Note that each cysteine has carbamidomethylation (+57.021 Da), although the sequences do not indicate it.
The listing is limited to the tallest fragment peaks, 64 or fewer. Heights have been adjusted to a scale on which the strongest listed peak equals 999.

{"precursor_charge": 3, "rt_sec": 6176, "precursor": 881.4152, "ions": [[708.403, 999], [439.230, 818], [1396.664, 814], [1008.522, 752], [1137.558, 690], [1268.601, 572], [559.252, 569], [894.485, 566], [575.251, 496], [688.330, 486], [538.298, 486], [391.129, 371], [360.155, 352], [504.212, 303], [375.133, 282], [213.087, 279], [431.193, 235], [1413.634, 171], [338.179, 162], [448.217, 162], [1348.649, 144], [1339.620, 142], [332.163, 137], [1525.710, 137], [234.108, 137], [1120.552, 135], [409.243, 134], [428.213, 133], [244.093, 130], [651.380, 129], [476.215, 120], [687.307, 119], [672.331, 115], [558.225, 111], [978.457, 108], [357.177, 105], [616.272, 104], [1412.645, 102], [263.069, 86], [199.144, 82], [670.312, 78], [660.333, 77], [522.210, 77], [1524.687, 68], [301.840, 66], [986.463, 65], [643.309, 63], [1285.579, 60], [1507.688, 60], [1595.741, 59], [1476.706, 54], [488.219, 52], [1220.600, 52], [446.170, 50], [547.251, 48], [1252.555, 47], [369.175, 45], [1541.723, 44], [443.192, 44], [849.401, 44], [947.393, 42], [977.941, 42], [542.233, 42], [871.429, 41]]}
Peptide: M[Oxidation]DQIAIPDFAQGAMENWGLVTYR (prob. 99%)
Mods: oxidation on M1; Calculated mass: 2641.2305 Da; Mass error: -2.5 ppm; Backbone bonds with an ion: 17 of 22; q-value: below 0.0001; Species: Sordaria macrospora; Residues the ladder does not order: M1-D2, P7-F9, A10-Q11, Y22-R23
Explained peaks:
213.087	int(PD)
244.093	int(DQ)
263.069	b2
338.179	y2
357.177	int(DQI)
360.155	int(PDF)
375.133	int(MEN)
391.129	b3
428.213	int(DQIA)
431.193	int(PDFA)
439.230	y3
446.170	int(AMEN)
476.215	a4
504.212	b4
538.298	y4
547.251	a5
558.225	b5-NH3
559.252	int(PDFAQ)
575.251	b5
616.272	int(PDFAQG)
651.380	y5
660.333	a6
670.312	b6-H2O
688.330	b6
708.403	y6
894.485	y7
977.941	y17 2+
1008.522	y8
1120.552	y9-NH3
1137.558	y9
1268.601	y10
1285.579	b12-H2O
1339.620	y11
1396.664	y12
1507.688	y13-NH3
1595.741	y14

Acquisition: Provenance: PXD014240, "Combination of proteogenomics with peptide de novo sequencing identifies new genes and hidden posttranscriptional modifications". The biological source of the sample is Sordaria macrospora. Recorded for this sample: strain: R19027 (wild type); genotype: wild type; genome: PRJNA391581; material: mycelium; time: 7 days; medium: BMM liquid medium; method: trypsin digestion, pH 8. Cleaved with trypsin.